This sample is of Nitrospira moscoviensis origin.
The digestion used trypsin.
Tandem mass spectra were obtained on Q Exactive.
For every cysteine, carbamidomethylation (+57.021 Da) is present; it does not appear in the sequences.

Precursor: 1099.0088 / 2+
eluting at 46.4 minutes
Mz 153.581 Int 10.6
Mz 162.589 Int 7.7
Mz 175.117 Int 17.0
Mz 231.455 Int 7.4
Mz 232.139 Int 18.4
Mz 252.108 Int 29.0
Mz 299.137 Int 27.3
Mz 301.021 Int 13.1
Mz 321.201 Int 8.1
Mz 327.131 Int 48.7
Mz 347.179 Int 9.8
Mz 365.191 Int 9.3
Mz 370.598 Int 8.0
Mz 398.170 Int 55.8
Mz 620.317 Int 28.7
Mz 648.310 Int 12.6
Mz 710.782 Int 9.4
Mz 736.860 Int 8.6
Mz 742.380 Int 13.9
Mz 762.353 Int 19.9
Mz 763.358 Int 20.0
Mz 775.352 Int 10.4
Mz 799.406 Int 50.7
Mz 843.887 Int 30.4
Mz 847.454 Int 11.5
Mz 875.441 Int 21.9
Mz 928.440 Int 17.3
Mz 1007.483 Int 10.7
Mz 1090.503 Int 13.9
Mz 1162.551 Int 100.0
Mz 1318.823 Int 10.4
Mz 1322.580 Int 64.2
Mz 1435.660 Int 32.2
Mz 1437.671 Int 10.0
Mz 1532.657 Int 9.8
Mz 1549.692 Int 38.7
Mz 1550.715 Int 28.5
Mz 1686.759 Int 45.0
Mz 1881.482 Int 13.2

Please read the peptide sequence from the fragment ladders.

With a charge of 2+, the precursor at m/z 1099.0088 amounts to 2196.003 Da as a neutral molecule.

y ladder as read from the C-terminus, with water plus a proton (19.018) as the base:
y1 175.117: +156.099 = R
y2 232.139: +57.022 = G
y? 742.380: +510.241 = an open gap
y? 799.406: +57.026 = G
y? 928.440: +129.034 = E
y? 1162.551: +234.111 = a gap that could be A + Y, or F + S, or H + P
y? 1322.580: +160.029 = C(+57.02)
y? 1435.660: +113.080 = L/I
y? 1549.692: +114.032 = N
y? 1686.759: +137.067 = H
Spacing between the final y ion and MH+: 510.25 = an open gap

The b series is read from the N-terminus and starts from a proton (1.007):
b2 327.131: +326.124 = possibly Y + Y
b3 398.170: +71.039 = A
b5 648.310: +250.140 = a gap that could be H + L/I
b6 762.353: +114.043 = N
b7 875.441: +113.088 = L/I

Joining the ladders at b 398.170 and y 1686.759: 113.09 = L/I

Reading, N- to C-terminus: (326.124 Da)ALHNLC(234.111 Da)EG(510.241 Da)GR (unresolved stretches are given as masses). Each L may be isoleucine.

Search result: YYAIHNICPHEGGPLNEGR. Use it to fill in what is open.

The gap of 326.124 is YY, calculated 326.127.
The gap of 234.111 is PH, calculated 234.112.
The gap of 510.241 is GPLNE, calculated 510.244.
Its calculated mass is 2196.017 Da, and the precursor gives 2196.003.

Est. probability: 99%
Peak assignments: y11+ at 1162.551, y12+ at 1322.580, b3+ at 398.170, y8+ at 799.406, b2+ at 327.131, y15+ at 1686.759, y14+ at 1549.692, y13+ at 1435.660, y15++ at 843.887, internal HN at 252.108, a5+ at 620.317, a2+ at 299.137, b7+ at 875.441, b6+ at 762.353, y2+ at 232.139, y9+ at 928.440, y1+ at 175.117, prec-NH3++ at 1090.503, y7+ at 742.380, b5+ at 648.310, y14++ at 775.352, y14-NH3+ at 1532.657, internal IHN at 365.191